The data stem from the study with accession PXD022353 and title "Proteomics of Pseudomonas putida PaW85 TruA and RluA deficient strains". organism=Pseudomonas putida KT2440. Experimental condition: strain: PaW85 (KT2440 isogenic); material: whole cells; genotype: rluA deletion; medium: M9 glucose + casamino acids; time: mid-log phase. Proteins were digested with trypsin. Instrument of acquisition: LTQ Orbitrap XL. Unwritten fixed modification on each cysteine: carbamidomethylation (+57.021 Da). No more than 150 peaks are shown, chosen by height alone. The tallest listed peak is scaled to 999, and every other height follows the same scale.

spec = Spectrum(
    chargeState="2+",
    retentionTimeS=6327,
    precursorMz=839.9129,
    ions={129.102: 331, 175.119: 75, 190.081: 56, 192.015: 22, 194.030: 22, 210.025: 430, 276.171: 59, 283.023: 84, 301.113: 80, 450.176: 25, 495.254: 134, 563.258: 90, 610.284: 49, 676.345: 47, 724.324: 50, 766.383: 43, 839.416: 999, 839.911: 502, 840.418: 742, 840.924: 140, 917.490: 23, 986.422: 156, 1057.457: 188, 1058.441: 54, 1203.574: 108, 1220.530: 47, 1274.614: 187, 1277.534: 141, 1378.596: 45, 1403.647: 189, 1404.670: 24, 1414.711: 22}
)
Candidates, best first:
1. FKEAGNDQLILCDR [0.99]
PTMs: only the fixed ones
Chemical formula: C71H115N21O24S
Theoretical neutral mass: 1677.8145 Da
Bond coverage: 9 of 13
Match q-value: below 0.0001
From protein: 2-dehydro-3-deoxyphosphooctonate aldolase 2 (kdsA2, Q88LX0)
Residues: 152-165
Measured neutral mass: 1677.811 Da
Peak identities:
| m/z | ion |
|---|---|
| 840.418 | p 2+ 13C |
| 839.911 | p 2+ |
| 1403.647 | y12 |
| 1274.614 | y11 |
| 840.924 | p 2+ 13C2 |
| 1203.574 | y10 |
| 563.258 | y4 |
| 175.119 | y1 |
| 276.171 | b2 |
| 676.345 | y5 |
| 766.383 | y13 2+ |
| 450.176 | y3 |
| 917.490 | y7 |